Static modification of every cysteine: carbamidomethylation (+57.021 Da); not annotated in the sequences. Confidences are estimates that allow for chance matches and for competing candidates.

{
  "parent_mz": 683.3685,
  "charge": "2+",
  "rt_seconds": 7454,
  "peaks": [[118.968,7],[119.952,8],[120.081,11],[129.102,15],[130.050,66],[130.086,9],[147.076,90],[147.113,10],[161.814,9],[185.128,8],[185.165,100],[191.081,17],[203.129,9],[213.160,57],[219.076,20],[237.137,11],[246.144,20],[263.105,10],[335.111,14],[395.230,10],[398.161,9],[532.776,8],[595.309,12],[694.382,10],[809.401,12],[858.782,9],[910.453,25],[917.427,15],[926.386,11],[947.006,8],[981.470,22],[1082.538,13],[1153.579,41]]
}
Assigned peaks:
* 147.11 = y1 +K
* 395.23 = y3 +FT
* 595.31 = y5 +AE
* 694.38 = y6 +V
* 809.40 = y7 +D
* 910.45 = y8 +T
* 1082.54 = y10 +TA
* 1153.58 = y11 +A
* 213.16 = b2 +VI
* 129.10 = y1-H2O
* 130.09 = y1-NH3
* 185.17 = a2
* 185.13 = IA internal
* 120.08 = imm(F)
Best candidate: VIATATDVAEFTK, firm, 99%
Formula: C61H100N14O21; Calculated mass: 1364.7187 Da; Precursor error: +2.7 ppm; Explained intensity: 48%; Backbone bonds with an ion: 8 of 12; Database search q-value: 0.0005; Protein: Uncharacterized protein (LOC112285932, A0A2K1K6D3)

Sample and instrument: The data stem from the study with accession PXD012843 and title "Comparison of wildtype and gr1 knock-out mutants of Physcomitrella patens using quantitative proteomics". The sample was taken from Physcomitrium patens. Sample details: material: protonema; treatment: high light; time: 1 h; mixed genotypes: wild type background (plastid roGFP2 sensor line) and gr1 knockout. Proteins were cut into peptides with trypsin. Note that the data were acquired on Q Exactive with HCD fragmentation.